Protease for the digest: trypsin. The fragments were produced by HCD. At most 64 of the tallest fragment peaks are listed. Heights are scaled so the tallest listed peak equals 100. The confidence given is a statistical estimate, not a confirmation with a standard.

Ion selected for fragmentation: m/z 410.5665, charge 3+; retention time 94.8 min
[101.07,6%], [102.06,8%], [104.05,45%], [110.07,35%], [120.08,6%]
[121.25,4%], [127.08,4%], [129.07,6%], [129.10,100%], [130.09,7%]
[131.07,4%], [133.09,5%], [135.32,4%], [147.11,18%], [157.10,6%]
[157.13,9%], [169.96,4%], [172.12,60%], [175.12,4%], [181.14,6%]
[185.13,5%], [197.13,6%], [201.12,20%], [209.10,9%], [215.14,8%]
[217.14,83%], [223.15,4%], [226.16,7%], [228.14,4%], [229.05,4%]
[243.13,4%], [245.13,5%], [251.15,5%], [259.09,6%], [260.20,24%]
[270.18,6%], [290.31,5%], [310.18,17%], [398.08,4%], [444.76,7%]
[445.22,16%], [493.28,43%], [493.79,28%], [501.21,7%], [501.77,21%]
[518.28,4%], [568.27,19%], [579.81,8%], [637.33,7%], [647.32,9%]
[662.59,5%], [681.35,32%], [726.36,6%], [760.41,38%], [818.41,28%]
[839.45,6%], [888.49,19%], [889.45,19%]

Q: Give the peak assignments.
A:
Imm-E 102.06
Imm-M 104.05
y1-H2O 129.10
y1-NH3 130.09
y1 147.11
a2 217.14
b2 245.13
y2 260.20
y7++ 444.76
y8++ 493.28
y4 518.28
y5 647.32
int PKLEEE 726.36
y6 760.41
y7 888.49

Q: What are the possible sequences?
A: MLPKLEEELK
Confidence: near certain
Close rivals: none

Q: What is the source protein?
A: Protein regulator of cytokinesis 1 (PRC1, O43663), residues 398 to 407.

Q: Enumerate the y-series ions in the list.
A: y1, y2, y4, y5, y6, y7 and y8.